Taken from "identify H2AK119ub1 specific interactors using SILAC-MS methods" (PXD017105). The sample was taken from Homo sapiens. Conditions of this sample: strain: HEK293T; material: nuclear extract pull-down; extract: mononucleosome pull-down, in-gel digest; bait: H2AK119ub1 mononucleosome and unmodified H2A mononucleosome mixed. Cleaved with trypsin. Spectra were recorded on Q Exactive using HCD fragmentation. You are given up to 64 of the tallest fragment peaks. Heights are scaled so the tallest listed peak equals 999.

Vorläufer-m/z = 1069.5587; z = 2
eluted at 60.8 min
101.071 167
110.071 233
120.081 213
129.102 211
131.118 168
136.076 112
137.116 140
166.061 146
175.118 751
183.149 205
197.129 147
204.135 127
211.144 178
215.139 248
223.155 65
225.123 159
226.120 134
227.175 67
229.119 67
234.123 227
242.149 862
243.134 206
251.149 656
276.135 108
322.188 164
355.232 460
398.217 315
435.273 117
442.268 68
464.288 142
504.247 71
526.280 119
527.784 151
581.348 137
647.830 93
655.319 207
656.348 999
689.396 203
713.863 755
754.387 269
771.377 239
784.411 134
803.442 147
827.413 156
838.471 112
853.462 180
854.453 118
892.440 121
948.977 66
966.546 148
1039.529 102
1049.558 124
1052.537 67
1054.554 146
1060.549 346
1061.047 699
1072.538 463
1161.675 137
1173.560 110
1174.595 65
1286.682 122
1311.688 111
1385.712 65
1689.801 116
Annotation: Imm-Q 101.071 | Imm-F 120.081 | Imm-Y 136.076 | y1 175.118 | internal-LE-CO 215.139 | b2-NH3 225.123 | internal-LL 227.175 | b2 242.149 | internal-LE 243.134 | y2 322.188 | b3 355.232 | y3 435.273 | y9-NH3^2 647.830 | y9^2 656.348 | y10^2 713.863 | y11^2 771.377 | y5 784.411 | b7 827.413 | y13^2 892.440 | y14^2 948.977 | y7 1054.554 | precursor-H2O^2 1060.549 | precursor-NH3^2 1061.047 | y9 1311.688
Top candidate: LQLLEDDKENRYWIFR
Est. probability: 99%
Mods: none
Formula: C98H148N26O28
Matched intensity: 53%
Bonds covered: 10 of 15
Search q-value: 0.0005
Protein's organism: Homo sapiens